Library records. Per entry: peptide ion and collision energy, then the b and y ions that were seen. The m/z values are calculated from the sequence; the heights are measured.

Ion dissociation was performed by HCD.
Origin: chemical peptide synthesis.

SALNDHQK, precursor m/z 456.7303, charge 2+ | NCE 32
147.11	20	y1
159.08	69	b2
272.16	9	b3
275.17	19	y2
321.15	11	y5²⁺
377.70	59	y6²⁺
412.23	41	y3
413.21	26	y7²⁺
501.23	3	b5
527.26	26	y4
638.29	5	b6
641.30	100	y5
754.38	97	y6
825.42	7	y7

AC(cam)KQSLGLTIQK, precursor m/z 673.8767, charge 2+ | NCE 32
147.11	95	y1
232.08	91	b2
275.17	67	y2
360.17	22	b3
373.19	7	b7²⁺
388.26	33	y3
480.25	12	b9²⁺
488.23	59	b4
489.30	47	y4
536.79	11	b10²⁺
558.34	64	y10²⁺
575.26	15	b5
602.39	9	y5
638.36	35	y11²⁺
659.41	76	y6
688.34	18	b6
745.37	7	b7
772.49	36	y7
858.45	14	b8
859.52	100	y8
959.50	18	b9
987.58	60	y9
1072.58	12	b10
1115.68	47	y10
1200.64	15	b11

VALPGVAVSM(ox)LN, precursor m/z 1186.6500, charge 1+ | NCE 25
284.20	1	b3
393.18	1	y3
438.27	4	b5
480.21	4	y4
537.34	14	b6
579.28	2	y5
608.38	28	b7
650.32	10	y6
707.45	38	b8
749.39	1	y7
794.48	9	b9
806.41	1	y8
903.46	100	y9
941.51	17	b10
1016.54	22	y10
1054.60	22	b11
1087.58	1	y11

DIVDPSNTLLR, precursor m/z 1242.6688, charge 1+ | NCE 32
175.12	5	y1
229.12	1	b2
288.20	1	y2
328.19	1	b3
401.29	1	y3
502.33	1	y4
616.38	1	y5
800.46	100	y7
842.39	1	b8
915.49	1	y8
1127.64	6	y10

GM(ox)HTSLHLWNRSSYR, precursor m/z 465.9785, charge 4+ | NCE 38
175.12	61	y1
338.18	11	y2
390.68	6	b7²⁺
391.70	8	y6²⁺
406.88	24	y9³⁺
425.21	7	y3
484.74	69	y7²⁺
512.25	10	y4
541.28	100	y8²⁺
609.81	38	y9²⁺
666.35	7	y10²⁺
675.33	4	b11²⁺
709.87	17	y11²⁺
760.39	16	y12²⁺

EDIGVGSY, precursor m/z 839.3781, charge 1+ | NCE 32
182.08	54	y1
245.08	93	b2
269.11	51	y2
326.13	40	y3
358.16	27	b3
415.18	100	b4
425.20	14	y4
482.22	15	y5
514.25	27	b5
571.27	9	b6
595.31	10	y6
658.30	5	b7

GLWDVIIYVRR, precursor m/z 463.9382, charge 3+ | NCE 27
171.11	9	b2
175.12	6	y1
353.72	3	y5²⁺
410.26	4	y6²⁺
459.80	18	y7²⁺
517.31	38	y8²⁺
610.35	100	y9²⁺
706.44	2	y5

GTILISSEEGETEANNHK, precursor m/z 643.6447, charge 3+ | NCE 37
147.11	17	y1
159.08	33	b2
272.16	86	b3
284.17	58	y2
356.67	1	y6²⁺
385.24	59	b4
398.21	35	y3
407.20	8	y7²⁺
471.72	3	y8²⁺
498.33	4	b5
500.23	14	y9²⁺
512.26	42	y4
564.75	13	y10²⁺
583.29	82	y5
629.27	9	y11²⁺
672.79	17	y12²⁺
712.34	46	y6
716.30	32	y13²⁺
772.84	9	y14²⁺
813.38	84	y7
829.39	2	y15²⁺
942.43	21	y8
999.45	100	y9
1128.49	41	y10
1257.53	13	y11
1344.57	14	y12
1431.60	22	y13
1544.68	1	y14

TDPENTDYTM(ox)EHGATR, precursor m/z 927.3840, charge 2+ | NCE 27
175.12	2	y1
276.17	2	y2
404.23	6	y4
443.18	2	b4
541.28	5	y5
557.22	8	b5
658.27	2	b6
706.30	8	y12²⁺
770.82	2	y13²⁺
773.29	3	b7
817.36	3	y7
819.35	100	y14²⁺
876.86	2	y15²⁺
936.36	2	b8
1081.47	8	y9
1196.50	6	y10
1297.55	5	y11
1411.59	4	y12
1450.54	2	b12
1540.63	2	y13
1637.69	2	y14